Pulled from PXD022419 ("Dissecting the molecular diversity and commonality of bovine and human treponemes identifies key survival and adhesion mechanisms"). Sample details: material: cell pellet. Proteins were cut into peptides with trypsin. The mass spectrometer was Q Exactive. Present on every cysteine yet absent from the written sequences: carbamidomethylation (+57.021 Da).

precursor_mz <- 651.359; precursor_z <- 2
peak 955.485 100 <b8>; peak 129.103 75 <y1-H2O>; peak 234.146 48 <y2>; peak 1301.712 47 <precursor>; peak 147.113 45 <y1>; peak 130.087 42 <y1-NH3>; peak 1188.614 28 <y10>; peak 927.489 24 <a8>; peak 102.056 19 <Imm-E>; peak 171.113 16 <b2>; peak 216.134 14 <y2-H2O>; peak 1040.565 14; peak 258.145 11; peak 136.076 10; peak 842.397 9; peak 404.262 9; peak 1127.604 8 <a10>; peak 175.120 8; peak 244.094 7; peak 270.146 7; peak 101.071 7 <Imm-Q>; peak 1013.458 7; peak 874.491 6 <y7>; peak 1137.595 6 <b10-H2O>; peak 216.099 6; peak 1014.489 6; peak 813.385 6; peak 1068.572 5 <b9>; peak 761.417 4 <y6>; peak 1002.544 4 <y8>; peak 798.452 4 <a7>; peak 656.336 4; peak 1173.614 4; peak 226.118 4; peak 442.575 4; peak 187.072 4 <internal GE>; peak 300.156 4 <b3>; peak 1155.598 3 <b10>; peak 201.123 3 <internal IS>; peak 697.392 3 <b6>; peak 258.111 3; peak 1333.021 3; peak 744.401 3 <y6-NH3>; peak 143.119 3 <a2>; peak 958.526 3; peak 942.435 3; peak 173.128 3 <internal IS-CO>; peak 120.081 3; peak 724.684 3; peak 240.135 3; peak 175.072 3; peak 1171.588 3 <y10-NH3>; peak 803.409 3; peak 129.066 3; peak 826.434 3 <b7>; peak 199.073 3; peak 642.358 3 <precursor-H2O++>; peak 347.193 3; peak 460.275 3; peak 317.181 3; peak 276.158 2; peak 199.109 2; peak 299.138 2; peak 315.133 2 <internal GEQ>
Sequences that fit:
1. LGEQIREEISK (99%)
PTMs: none
Formula: C55H96N16O20
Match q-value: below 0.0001
Protein match: Ribosome-binding factor A (rbfA, A0A0B7H1K7)
Residues: 9-19